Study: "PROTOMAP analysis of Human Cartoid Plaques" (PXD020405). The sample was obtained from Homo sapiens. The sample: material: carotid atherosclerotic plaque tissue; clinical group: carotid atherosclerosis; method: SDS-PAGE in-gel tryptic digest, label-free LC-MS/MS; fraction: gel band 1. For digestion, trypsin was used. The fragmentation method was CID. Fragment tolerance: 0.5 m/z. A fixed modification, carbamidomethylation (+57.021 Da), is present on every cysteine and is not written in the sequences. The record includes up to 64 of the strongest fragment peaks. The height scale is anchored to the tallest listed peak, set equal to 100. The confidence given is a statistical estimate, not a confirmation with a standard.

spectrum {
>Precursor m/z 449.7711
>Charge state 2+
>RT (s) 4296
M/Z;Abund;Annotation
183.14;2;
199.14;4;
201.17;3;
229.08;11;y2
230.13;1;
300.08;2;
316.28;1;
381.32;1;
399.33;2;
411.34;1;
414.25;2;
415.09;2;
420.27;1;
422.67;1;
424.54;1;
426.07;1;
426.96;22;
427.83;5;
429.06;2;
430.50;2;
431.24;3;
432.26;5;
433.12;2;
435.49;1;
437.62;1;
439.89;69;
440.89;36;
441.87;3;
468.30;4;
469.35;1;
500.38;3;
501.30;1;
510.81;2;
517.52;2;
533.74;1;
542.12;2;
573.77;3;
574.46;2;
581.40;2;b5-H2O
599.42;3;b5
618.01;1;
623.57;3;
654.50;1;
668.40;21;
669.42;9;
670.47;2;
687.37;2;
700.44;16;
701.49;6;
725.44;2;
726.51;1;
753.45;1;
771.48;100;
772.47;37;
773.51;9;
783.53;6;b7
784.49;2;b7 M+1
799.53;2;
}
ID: RLETVALP, weak, 60%